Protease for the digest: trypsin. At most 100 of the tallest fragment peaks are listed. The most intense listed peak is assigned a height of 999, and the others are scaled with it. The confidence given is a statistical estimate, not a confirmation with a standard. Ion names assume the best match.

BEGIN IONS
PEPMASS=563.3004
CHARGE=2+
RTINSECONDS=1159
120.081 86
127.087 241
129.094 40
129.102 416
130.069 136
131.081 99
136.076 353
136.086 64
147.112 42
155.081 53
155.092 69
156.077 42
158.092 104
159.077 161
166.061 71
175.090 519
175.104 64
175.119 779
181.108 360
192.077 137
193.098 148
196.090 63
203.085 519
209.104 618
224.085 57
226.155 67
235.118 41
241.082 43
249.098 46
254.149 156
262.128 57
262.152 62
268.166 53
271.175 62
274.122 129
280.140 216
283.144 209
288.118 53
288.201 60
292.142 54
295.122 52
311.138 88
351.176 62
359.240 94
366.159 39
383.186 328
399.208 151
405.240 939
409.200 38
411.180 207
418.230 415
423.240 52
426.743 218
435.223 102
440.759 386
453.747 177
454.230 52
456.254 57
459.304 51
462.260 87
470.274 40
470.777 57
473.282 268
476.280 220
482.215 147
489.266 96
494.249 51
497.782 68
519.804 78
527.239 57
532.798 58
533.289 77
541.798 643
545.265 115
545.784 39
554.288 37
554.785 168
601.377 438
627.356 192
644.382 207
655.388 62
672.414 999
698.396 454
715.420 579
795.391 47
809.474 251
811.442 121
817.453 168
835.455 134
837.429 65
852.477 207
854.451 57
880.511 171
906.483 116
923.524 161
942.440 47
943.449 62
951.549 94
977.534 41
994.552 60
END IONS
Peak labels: 175.119 y1 +R, 288.201 y2 +I, 359.240 y3 +A, 473.282 y4 +N, 644.382 y5 +K[+43.0058], 715.420 y6 +A, 852.477 y7 +H, 426.743 y7^2, 923.524 y8 +A, 462.260 y8^2, 994.552 y9 +A, 497.782 y9^2, 203.085 b2 +MA, 274.122 b3 +A, 411.180 b4 +H, 482.215 b5 +A, 158.092 y1-17, 271.175 y2-17, 456.254 y4-17, 627.356 y5-17, 698.396 y6-17, 835.455 y7-17, 418.230 y7-17^2, 906.483 y8-17, 453.747 y8-17^2, 977.534 y9-17, 489.266 y9-17^2, 175.090 a2, 383.186 a4, 554.785 precursor-17^2, 280.140 int(AAH), 351.176 int(AAHA), 470.274 int(K[+43.0058]NAI), 494.249 int(HAK[+43.0058]N)
Best hit: MAAHAK[+43.0058]NAIR
Est. probability: 90%
Alternatives: none
Modifications: carbamylation on K6
Calculated monoisotopic mass: 1124.5873 Da
Error: -0.9 ppm
Order not shown by the fragments: none